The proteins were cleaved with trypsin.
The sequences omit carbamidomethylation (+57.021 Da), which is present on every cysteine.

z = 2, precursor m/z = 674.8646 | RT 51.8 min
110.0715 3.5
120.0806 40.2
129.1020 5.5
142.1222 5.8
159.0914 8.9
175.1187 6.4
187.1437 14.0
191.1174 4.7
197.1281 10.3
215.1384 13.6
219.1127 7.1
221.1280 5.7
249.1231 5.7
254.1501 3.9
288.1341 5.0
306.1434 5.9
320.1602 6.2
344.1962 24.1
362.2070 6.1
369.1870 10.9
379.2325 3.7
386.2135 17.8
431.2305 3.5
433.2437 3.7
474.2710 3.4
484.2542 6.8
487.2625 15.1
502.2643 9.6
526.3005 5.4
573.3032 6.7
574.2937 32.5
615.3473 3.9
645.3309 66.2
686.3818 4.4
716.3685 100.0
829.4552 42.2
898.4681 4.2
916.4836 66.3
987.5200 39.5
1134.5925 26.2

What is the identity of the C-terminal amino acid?
Arginine, symbol R.

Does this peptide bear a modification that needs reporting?
No reportable modification.

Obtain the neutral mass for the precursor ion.
1347.715 Da, calculated as (m/z − 1.00728) × 2.

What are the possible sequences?
LTFASLAASTPNR, probability 0.99

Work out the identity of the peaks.
120.0806 (Imm-F), 175.1187 (y1), 187.1437 (a2), 191.1174 (internal FA-CO), 197.1281 (b2-H2O), 215.1384 (b2), 219.1127 (internal FA), 221.1280 (internal TF-CO), 249.1231 (internal TF), 288.1341 (internal FAS-H2O), 306.1434 (internal FAS), 320.1602 (internal TFA), 344.1962 (b3-H2O), 362.2070 (b3), 369.1870 (y3-NH3), 386.2135 (y3), 433.2437 (b4), 487.2625 (y4), 502.2643 (b5-H2O), 574.2937 (y5), 615.3473 (b6-H2O), 645.3309 (y6), 686.3818 (b7-H2O), 716.3685 (y7), 829.4552 (y8), 898.4681 (y9-H2O), 916.4836 (y9), 987.5200 (y10), 1134.5925 (y11)

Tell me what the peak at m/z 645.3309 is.
That's y6 at m/z 645.3309, in other words the last 6 residues (ASTPNR), charge 1+.

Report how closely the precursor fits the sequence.
The mass error is 0.0 ppm, as the calculated m/z is 674.8646.